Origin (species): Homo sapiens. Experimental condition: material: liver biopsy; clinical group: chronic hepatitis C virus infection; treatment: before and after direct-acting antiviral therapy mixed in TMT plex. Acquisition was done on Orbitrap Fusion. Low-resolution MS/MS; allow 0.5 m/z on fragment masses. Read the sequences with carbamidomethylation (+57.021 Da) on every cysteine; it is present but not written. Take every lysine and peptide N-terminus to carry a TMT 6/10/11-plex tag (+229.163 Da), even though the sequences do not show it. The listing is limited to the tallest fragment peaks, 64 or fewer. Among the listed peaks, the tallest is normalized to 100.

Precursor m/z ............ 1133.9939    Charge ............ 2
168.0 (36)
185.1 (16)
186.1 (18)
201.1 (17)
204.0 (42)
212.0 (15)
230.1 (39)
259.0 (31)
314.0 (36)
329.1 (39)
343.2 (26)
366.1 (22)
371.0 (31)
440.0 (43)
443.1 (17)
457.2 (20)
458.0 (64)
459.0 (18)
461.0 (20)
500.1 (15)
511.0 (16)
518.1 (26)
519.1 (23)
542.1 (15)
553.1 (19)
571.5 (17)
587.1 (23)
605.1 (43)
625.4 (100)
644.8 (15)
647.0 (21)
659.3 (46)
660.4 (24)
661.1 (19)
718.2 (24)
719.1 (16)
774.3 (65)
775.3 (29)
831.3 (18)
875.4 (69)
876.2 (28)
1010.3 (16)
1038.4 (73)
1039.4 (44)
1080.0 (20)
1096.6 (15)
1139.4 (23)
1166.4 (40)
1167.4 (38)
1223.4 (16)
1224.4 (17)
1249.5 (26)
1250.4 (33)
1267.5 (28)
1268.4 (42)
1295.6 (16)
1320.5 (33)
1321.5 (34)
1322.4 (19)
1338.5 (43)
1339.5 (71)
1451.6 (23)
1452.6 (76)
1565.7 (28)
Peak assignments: b(1) 343.2, b(2) 457.2, b(4) 659.3, b(5) 774.3, b(6) 875.4, b(7) 1038.4, b(8) 1166.4, b(9) 1267.5, b(10) 1338.5, b(11) 1451.6, y(2)-H2O 259.0, y(4)-H3PO4 461.0, y(5)-H3PO4 518.1, y(6)-H3PO4 605.1, y(7)-H3PO4 718.2, y(8)-H3PO4 831.3, b(9)-H2O 1249.5, b(4) M+1 660.4, b(5) M+1 775.3, b(6) M+1 876.2, b(7) M+1 1039.4
First choice: LNSDDTYQTALLSGS[+79.9663]DEE
ID confidence: 0.60
Not ruled out: LNSDDTYQTALLS[+79.9663]GSDEE, 0.40
Localization is not certain.
Protein match: Transmembrane protein 45B (TMEM45B, Q96B21)
Precursor neutral mass: 2265.973 Da